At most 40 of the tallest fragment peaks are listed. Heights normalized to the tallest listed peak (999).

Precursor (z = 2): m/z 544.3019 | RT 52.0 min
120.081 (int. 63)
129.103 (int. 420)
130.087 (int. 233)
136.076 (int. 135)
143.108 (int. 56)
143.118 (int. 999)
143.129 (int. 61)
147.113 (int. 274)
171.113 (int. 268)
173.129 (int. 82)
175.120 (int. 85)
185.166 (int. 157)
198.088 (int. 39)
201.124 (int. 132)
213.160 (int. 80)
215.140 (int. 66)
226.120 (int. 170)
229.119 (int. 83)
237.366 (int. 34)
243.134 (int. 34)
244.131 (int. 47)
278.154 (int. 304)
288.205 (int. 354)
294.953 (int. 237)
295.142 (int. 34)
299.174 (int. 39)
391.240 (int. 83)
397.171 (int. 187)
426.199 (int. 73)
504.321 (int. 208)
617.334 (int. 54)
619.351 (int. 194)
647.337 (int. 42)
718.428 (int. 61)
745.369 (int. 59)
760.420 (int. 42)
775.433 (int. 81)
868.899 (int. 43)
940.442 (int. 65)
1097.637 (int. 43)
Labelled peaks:
y1-H2O 129.103
y1-NH3 130.087
y1 147.113
y2 278.154
y3 391.240
y4 504.321
y5 619.351
y6 718.428
y7 775.433
Candidate: [Acetyl]-RNGVDLLMK (prob. 0.99)
Mods: acetylation on the N-terminus; Chemical formula: C46H82N14O14S; Calculated monoisotopic mass: 1086.5856 Da; Mass error: +3.4 ppm; Cleavages seen: 7 of 8; Order not shown by the fragments: R1-N2

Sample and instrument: Sample: Homo sapiens. The data were collected using HCD fragmentation.